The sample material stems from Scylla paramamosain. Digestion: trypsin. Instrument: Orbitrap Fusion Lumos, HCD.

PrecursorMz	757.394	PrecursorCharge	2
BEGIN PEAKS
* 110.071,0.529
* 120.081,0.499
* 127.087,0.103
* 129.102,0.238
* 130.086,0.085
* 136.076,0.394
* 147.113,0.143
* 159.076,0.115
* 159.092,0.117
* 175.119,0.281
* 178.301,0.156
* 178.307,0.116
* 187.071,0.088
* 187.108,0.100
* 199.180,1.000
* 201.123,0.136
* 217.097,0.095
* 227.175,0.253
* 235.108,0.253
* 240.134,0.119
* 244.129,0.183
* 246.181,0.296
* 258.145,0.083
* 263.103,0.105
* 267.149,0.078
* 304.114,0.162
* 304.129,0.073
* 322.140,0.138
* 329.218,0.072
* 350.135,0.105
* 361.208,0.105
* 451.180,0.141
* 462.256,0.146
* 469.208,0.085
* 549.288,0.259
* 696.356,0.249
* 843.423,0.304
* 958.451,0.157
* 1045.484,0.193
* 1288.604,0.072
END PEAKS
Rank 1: IISGVSNFFSTDVK (confidence 90%)
Chemical formula: C69H108N16O22 | Backbone bonds with an ion: 8 of 13 | Source protein: Hemocyanin subunit 1 (A0A0U1ZVT9) | Taxon: Scylla paramamosain
Peaks accounted for:
Imm-F: 120.081
y(1)-18: 129.102
y(1)-17: 130.086
y(1): 147.113
internal-VS: 187.108
a(2): 199.180
internal-IS: 201.123
internal-FS-18: 217.097
b(2): 227.175
internal-FS: 235.108
internal-ISG-18: 240.134
internal-SGV: 244.129
y(2): 246.181
internal-ISG: 258.145
internal-STD: 304.114
y(3): 361.208
internal-FSTD: 451.180
y(4): 462.256
y(5): 549.288
y(6): 696.356
y(7): 843.423